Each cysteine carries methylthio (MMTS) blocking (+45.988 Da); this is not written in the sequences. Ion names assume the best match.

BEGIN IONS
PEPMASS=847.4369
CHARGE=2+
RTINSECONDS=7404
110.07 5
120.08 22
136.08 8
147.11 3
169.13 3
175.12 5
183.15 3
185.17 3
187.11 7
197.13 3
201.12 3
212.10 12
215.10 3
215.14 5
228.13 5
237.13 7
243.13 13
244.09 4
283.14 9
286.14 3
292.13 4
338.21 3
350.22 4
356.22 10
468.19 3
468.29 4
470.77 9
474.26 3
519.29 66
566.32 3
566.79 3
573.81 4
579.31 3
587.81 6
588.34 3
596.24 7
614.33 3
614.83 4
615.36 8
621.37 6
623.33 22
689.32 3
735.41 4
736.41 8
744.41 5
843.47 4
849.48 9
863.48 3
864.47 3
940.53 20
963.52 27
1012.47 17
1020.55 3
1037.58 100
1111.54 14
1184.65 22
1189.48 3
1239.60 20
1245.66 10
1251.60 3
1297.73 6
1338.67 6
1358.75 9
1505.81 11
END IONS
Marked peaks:
- y1+ +R, 175.12
- y6+, 735.41
- y7+ +Q, 863.48
- y8+ +C, 1012.47
- y9+ +V, 1111.54
- y10+ +Q, 1239.60
- y11+ +V, 1338.67
- b2+ +EL, 243.13
- b3+ +L, 356.22
- b3-H2O+, 338.21
- b5-NH3+, 566.32
- a2+, 215.14
- imm(F), 120.08
- y7+ iso1, 864.47
Assignment: ELLVQVCQFSNVLR - 90%
Elemental formula: C74H124N20O21S2; Theoretical neutral mass: 1692.8691 Da; Error: -5.8 ppm; Bond coverage: 8 of 13; Source protein: Propionate--CoA ligase (Acss2, A0A8I6GJ11); Location: 154-167; Order not fixed by the main ion series: E1-L2, F9-L13

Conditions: The sample derives from Rattus norvegicus. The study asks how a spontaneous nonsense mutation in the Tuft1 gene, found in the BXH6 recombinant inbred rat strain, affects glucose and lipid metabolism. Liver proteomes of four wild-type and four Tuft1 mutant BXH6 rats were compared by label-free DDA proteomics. Sample conditions: strain: BXH6 recombinant inbred; material: liver; genotype: Tuft1 nonsense mutant. Protease used: trypsin. Tandem mass spectra were obtained on Orbitrap Exploris 480 by means of HCD fragmentation.